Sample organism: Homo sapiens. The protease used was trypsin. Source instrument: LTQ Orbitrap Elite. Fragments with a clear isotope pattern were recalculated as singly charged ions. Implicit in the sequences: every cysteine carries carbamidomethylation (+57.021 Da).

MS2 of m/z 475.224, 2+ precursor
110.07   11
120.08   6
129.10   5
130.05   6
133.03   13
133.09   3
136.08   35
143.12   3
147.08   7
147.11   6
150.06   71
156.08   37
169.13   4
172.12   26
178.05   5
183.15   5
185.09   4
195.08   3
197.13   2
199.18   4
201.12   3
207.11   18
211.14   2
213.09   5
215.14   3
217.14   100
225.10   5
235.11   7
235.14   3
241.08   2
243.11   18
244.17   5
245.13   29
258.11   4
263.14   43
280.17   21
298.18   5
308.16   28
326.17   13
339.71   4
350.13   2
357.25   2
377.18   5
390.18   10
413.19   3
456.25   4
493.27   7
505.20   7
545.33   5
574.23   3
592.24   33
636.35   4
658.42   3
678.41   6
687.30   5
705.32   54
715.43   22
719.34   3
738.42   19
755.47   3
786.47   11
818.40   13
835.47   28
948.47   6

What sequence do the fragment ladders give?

Precursor record: m/z 475.224 | charge 2+ | neutral mass 948.433 Da.

y ladder (C-terminus first), start = water + proton (19.018):
y1 156.08: +137.06 = H
y2 243.11: +87.03 = S
y3 390.18: +147.07 = F
y4 505.20: +115.02 = D
y5 592.24: +87.04 = S
y6 705.32: +113.08 = L/I
y7 818.40: +113.08 = L/I
From the final y ion to the whole peptide (MH+): 131.04 = M

The peptide in the match is MLLSDFSH, at 948.438 Da by calculation. These steps cannot tell L from I.

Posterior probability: 0.99
Assignments: 156.08 -> y1, 243.11 -> y2, 390.18 -> y3, 505.20 -> y4, 592.24 -> y5, 705.32 -> y6, 818.40 -> y7, 245.13 -> b2, 225.10 -> y2-H2O, 574.23 -> y5-H2O, 687.30 -> y6-H2O, 217.14 -> a2, 350.13 -> internal SDF, 110.07 -> imm H, 120.08 -> imm F